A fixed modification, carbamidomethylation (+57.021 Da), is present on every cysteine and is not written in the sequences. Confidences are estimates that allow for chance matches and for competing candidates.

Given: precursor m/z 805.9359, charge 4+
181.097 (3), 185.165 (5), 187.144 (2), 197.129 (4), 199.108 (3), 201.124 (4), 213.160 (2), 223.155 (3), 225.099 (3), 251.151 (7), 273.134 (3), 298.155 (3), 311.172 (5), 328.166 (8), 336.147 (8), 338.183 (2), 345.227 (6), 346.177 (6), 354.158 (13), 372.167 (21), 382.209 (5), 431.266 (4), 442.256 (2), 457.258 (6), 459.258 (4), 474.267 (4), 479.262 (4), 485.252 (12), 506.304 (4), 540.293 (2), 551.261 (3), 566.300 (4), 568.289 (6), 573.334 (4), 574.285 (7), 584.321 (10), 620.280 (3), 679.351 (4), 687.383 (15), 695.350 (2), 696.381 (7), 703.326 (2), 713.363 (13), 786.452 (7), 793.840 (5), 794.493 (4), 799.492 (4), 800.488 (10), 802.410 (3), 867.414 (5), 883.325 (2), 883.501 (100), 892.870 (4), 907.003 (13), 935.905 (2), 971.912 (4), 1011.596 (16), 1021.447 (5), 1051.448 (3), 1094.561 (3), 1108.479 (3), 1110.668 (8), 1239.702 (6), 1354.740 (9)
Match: FSHLVEPGLNWKPTFIDEVKPVNVEAVR [confident, 99%]
Modifications: none
Chemical formula: C150H230N38O41
Theoretical neutral mass: 3219.7081 Da
Error: +2.0 ppm
Share of listed intensity explained: 79%
Cleavages seen: 16 of 27
Observed mass: 3219.714 Da
Stretches of unproven order: F1-H3, P7-N10, W11-K12, P13-I16, A26-R28
Peak annotations:
- y3, 345.227
- y4, 474.267
- y5, 573.334
- y6, 687.383
- y7, 786.452
- y8, 883.501
- y8++, 442.256
- y9, 1011.596
- y9++, 506.304
- y10, 1110.668
- y11, 1239.702
- y12, 1354.740
- y16++, 907.003
- b3, 372.167
- b4, 485.252
- b5, 584.321
- b6, 713.363
- b10, 1094.561
- b3-H2O, 354.158
- b5-H2O, 566.300
- b6-H2O, 695.350
- a4, 457.258
- internal-PT-H2O, 181.097
- internal-LV-CO, 185.165
- internal-PV, 197.129
- internal-PT, 199.108
- internal-LV, 213.160
- internal-HL-CO, 223.155
- internal-SH, 225.099
- internal-HL, 251.151
- internal-PVN, 311.172
- internal-PTF-H2O, 328.166
- internal-SHL, 338.183
- internal-PTF, 346.177
- internal-PGLN, 382.209
- internal-HLVE, 479.262
- internal-PGLNW, 568.289
- internal-PTFID, 574.285
- internal-PGLNWK, 696.381

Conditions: Urea denaturation, TCEP reduction, chloroacetamide alkylation, LysC and trypsin digestion, C18 stage-tip desalting; nanoLC (C18, 120 min gradient) on Q Exactive, DDA, HCD. Sample details: organism: Escherichia coli prey with Bdellovibrio bacteriovorus predator; strain: B. bacteriovorus HD100 Δbd0875 on E. coli S17-1; material: empty bdelloplasts enriched by Percoll gradient; genotype: predator deletion of bd0875 (MIDAS adhesin). Peptides were generated by digestion with trypsin. The peptide ions were fragmented by HCD; the mass spectrometer was Q Exactive.